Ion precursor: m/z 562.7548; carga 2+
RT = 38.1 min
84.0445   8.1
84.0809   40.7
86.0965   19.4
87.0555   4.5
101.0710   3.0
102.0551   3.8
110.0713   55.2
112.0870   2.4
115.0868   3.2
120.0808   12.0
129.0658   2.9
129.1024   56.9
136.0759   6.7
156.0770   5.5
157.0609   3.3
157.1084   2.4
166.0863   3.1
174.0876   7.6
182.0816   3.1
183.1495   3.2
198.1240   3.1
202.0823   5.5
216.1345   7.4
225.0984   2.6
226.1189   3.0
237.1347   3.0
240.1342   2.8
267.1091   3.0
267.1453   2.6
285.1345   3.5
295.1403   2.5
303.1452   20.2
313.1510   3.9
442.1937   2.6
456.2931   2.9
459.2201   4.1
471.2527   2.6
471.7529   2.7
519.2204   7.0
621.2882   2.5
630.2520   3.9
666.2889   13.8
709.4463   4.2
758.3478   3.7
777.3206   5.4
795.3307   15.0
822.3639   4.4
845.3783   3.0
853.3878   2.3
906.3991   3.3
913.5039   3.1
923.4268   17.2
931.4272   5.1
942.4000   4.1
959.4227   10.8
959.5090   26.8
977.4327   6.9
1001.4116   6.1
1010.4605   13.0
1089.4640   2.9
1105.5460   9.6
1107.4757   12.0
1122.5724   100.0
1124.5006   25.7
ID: NSKEFSEHF
Confidence: 0.99
Mass error: +1.4 ppm
Explained intensity: 47%
Cleavages seen: 7 of 8
From protein: Endothelin-converting enzyme 1 (ECE1, P42892)
Position in protein: 745-753
Taxon: Homo sapiens
Measured neutral mass: 1123.495 Da
Fragment ions:
84.0445   8.1 (Imm-E-H2O)
84.0809   40.7 (Imm-K-NH3)
86.0965   19.4 (n/a)
87.0555   4.5 (a1)
101.0710   3.0 (n/a)
102.0551   3.8 (Imm-E)
110.0713   55.2 (Imm-H)
112.0870   2.4 (n/a)
115.0868   3.2 (n/a)
120.0808   12.0 (Imm-F)
129.0658   2.9 (n/a)
129.1024   56.9 (n/a)
136.0759   6.7 (n/a)
156.0770   5.5 (n/a)
157.0609   3.3 (n/a)
157.1084   2.4 (n/a)
166.0863   3.1 (y1)
174.0876   7.6 (a2)
182.0816   3.1 (n/a)
183.1495   3.2 (n/a)
198.1240   3.1 (n/a)
202.0823   5.5 (b2)
216.1345   7.4 (n/a)
225.0984   2.6 (n/a)
226.1189   3.0 (n/a)
237.1347   3.0 (n/a)
240.1342   2.8 (n/a)
267.1091   3.0 (n/a)
267.1453   2.6 (n/a)
285.1345   3.5 (y2-H2O)
295.1403   2.5 (n/a)
303.1452   20.2 (y2)
313.1510   3.9 (b3-NH3)
442.1937   2.6 (b4-NH3)
456.2931   2.9 (n/a)
459.2201   4.1 (b4)
471.2527   2.6 (n/a)
471.7529   2.7 (n/a)
519.2204   7.0 (y4)
621.2882   2.5 (n/a)
630.2520   3.9 (n/a)
666.2889   13.8 (y5)
709.4463   4.2 (n/a)
758.3478   3.7 (n/a)
777.3206   5.4 (y6-H2O)
795.3307   15.0 (y6)
822.3639   4.4 (b7)
845.3783   3.0 (n/a)
853.3878   2.3 (n/a)
906.3991   3.3 (y7-NH3)
913.5039   3.1 (n/a)
923.4268   17.2 (y7)
931.4272   5.1 (a8)
942.4000   4.1 (b8-NH3)
959.4227   10.8 (b8)
959.5090   26.8 (n/a)
977.4327   6.9 (n/a)
1001.4116   6.1 (n/a)
1010.4605   13.0 (y8)
1089.4640   2.9 (n/a)
1105.5460   9.6 (n/a)
1107.4757   12.0 (n/a)
1122.5724   100.0 (n/a)
1124.5006   25.7 (parent)

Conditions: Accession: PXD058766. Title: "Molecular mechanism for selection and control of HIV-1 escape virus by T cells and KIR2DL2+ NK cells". Species listed for the study: Homo sapiens and Human immunodeficiency virus 1. Conditions of this sample: strain: CD4.221-C*12:02; material: B lymphoblastoid cells; treatment: HIV-1 NL4-3 PolV472A infection; genotype: virus Pol V472A mutant; time: 3 days post infection; extract: HLA class I peptides (W6/32 immunoprecipitation); fraction: even fraction pool. Digestion enzyme: none used. Spectrometer: Q Exactive HF.